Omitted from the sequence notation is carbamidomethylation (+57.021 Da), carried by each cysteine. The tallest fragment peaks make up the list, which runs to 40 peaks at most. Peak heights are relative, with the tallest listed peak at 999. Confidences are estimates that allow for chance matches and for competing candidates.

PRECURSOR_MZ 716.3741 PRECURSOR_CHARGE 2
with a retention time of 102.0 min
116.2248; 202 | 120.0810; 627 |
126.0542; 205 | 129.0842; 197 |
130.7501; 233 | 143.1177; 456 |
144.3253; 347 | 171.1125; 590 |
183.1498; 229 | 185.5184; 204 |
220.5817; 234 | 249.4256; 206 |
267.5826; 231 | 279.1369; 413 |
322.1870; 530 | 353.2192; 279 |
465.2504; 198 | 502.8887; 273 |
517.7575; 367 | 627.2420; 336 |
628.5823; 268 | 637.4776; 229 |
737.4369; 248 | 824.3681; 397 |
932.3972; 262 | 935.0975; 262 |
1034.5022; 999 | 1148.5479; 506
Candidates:
1. AVLNPLCQVDFR (prob. 0.90)
Modifications: only the fixed ones
Formula: C63H102N18O18S
Calculated monoisotopic mass: 1430.7340 Da
Error: -0.3 ppm
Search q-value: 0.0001
Source protein: Protein transport protein SEC23 (SEC23B, A0A671TXD4)
Location: 68-79
Taxon: Sparus aurata
Peak annotations:
120.0810 immonium F
143.1177 a2
171.1125 b2
322.1870 y2
517.7575 y8(2+)
824.3681 y6
1034.5022 y8
1148.5479 y9

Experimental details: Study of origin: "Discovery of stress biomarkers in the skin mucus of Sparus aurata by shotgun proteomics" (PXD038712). Sample from Sparus aurata. Recorded for this sample: material: skin mucus; treatment: hypoxia. Protease: trypsin. Source instrument: Q Exactive.